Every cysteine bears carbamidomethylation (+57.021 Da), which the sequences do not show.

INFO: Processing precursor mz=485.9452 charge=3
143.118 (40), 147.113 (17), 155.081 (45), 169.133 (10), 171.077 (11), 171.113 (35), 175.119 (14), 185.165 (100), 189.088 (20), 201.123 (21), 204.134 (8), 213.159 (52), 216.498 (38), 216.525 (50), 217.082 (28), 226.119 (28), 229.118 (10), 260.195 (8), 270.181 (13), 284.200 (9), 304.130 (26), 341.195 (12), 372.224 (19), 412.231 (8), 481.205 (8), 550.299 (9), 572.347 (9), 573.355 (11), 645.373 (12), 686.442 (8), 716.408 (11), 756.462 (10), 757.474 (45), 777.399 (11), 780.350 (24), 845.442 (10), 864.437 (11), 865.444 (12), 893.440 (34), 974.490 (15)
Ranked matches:
  LVVAVEEAFTHIK (very high, 99%)
Modified residues: none; From protein: Vang-like protein (VANGL2, F1MFE8); Organism: Bos taurus; Neutral mass: 1454.814 Da; Stretches of unproven order: L1-V2, V3-V5, F9-H11
Fragment ions: 147.113: y1 | 185.165: a2 | 213.159: b2 | 260.195: y2 | 270.181: int(VVA) | 645.373: y5 | 716.408: y6 | 845.442: y7 | 974.490: y8

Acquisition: This sample is of Bos taurus origin. Experimental condition: material: anterior pituitary; time: 21 weeks of age. Protease for the digest: trypsin. Spectra were acquired by HCD fragmentation; the instrument was Q Exactive HF.